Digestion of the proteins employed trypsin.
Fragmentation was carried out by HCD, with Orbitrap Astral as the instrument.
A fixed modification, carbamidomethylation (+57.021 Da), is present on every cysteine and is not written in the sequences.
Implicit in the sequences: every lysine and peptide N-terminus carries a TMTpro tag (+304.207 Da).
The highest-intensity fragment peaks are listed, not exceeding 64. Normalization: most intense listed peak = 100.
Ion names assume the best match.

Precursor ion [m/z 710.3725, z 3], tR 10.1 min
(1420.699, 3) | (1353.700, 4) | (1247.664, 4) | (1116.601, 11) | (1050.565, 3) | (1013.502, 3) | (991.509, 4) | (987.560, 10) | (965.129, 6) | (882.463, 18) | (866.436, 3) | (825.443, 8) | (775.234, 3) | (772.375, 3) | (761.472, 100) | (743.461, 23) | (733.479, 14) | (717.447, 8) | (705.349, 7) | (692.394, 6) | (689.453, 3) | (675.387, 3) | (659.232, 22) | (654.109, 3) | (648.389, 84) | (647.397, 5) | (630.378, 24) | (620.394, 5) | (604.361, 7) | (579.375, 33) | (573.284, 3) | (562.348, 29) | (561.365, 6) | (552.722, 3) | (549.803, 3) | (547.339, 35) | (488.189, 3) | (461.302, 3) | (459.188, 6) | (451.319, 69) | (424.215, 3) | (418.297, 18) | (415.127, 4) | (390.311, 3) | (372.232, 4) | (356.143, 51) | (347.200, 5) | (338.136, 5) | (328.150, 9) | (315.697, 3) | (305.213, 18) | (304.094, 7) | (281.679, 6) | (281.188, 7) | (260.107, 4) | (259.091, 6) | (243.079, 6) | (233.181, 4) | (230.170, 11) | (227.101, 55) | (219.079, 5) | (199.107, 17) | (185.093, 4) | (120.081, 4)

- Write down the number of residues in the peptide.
  Residues: 13.

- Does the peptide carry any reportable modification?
  No.

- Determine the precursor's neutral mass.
  A neutral mass of 2128.096 Da follows from (m/z − 1.00728) × 3.

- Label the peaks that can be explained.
  y1 = 451.32 | y2 = 579.38 | y4 = 825.44 | y5 = 882.46 | y6 = 1013.50 | b1 = 418.30 | b2 = 547.34 | b3 = 648.39 | b4 = 761.47 | b6 = 987.56 | b7 = 1116.60 | y2-H2O = 561.37 | y2-NH3 = 562.35 | y2-NH3++ = 281.68 | y3-NH3++ = 347.20 | b3-H2O = 630.38 | b4-H2O = 743.46 | a3 = 620.39 | a4 = 733.48 | int. PE-CO = 199.11 | int. PE = 227.10 | int. EE = 259.09 | int. MQ = 260.11 | int. MGD = 304.09 | int. PEE-H2O = 338.14 | int. PEE = 356.14 | int. PEEMGD = 659.23 | cleaved tag = 305.21

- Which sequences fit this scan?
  {"LETLPEEMGDMQK": "99%"}